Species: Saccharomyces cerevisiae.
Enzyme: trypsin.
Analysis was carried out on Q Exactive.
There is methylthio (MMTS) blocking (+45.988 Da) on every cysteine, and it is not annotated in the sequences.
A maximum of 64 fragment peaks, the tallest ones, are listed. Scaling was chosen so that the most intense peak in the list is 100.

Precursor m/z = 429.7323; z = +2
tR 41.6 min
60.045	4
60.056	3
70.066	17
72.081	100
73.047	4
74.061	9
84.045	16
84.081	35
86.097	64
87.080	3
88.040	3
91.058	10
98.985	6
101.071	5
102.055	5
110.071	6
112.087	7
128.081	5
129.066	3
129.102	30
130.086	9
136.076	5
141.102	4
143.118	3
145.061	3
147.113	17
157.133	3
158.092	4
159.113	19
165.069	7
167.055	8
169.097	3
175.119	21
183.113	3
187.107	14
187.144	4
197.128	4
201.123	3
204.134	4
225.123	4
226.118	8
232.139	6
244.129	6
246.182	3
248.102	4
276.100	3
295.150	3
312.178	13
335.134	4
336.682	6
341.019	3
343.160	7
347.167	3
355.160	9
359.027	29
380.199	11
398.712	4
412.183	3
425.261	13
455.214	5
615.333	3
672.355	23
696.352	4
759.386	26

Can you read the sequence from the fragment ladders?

The precursor is at m/z 429.7323, its charge is 2+, and its neutral mass is 857.450 Da.

The y series goes from the C-terminus, and its starting value is water plus a proton (19.018):
y1 175.119: +156.101 = R
y2 312.178: +137.059 = H
y3 425.261: +113.083 = L/I
y4 615.333: +190.072 = W(+3.99)
y5 672.355: +57.022 = G
y6 759.386: +87.031 = S
The last y ion falls 99.07 short of MH+, which corresponds to V

From a start of one proton (1.007), the b ions read from the N-terminal end:
b2 187.107: +186.100 = a gap, perhaps S + V
b3 244.129: +57.022 = G

For the matched peptide, VSGW[Trp->Kynurenin]IHR, the calculated mass is 857.451 Da. Note that the steps do not separate L from I.

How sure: high, 90%
Fragment assignments: {"175.119": "y1", "312.178": "y2", "425.261": "y3", "615.333": "y4", "672.355": "y5", "336.682": "y5^2+", "759.386": "y6", "380.199": "y6^2+", "187.107": "b2", "244.129": "b3", "158.092": "y1-17", "295.150": "y2-17", "169.097": "b2-18", "226.118": "b3-18", "159.113": "a2", "145.061": "int(SG)", "248.102": "int(GW[Trp->Kynurenin])", "335.134": "int(SGW[Trp->Kynurenin])", "60.045": "Imm-S", "72.081": "Imm-V", "86.097": "Imm-L/I", "110.071": "Imm-H", "112.087": "Imm-R-17"}